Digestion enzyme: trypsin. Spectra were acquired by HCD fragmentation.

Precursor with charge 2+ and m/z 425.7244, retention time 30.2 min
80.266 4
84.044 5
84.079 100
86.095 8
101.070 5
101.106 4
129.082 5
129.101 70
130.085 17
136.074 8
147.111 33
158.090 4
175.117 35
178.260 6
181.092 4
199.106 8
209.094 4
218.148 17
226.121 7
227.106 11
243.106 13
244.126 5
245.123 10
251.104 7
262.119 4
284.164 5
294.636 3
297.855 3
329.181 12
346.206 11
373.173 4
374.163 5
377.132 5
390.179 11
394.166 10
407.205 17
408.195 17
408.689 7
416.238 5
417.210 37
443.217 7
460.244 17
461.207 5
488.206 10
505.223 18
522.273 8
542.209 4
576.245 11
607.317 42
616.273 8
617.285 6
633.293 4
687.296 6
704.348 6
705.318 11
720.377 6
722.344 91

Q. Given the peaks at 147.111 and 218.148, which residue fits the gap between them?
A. Difference 71.037, in line with alanine (A) (residue mass 71.037).

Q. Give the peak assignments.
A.
ion	m/z
y1 +K	147.111
y2 +A	218.148
y3 +Q	346.206
y4 +N	460.244
y5 +F	607.317
y6 +D	722.344
b2 +KD	244.126
b5 +FNQ	633.293
b6 +A	704.348
y1-H2O	129.101
y1-NH3	130.085
y3-NH3	329.181
y4-NH3	443.217
y6-NH3	705.318
b2-H2O	226.121
b2-NH3	227.106
b3-NH3	374.163
b4-NH3	488.206
b5-NH3	616.273
b6-NH3	687.296
a1	101.106
precursor-NH3^2	417.210
int NQ	243.106
int FN	262.119
int FNQA	461.207
Q-NH3 immonium	84.044
K-NH3 immonium	84.079
Q immonium	101.070

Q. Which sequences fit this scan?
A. KDFNQAK
Match confidence: high, 99%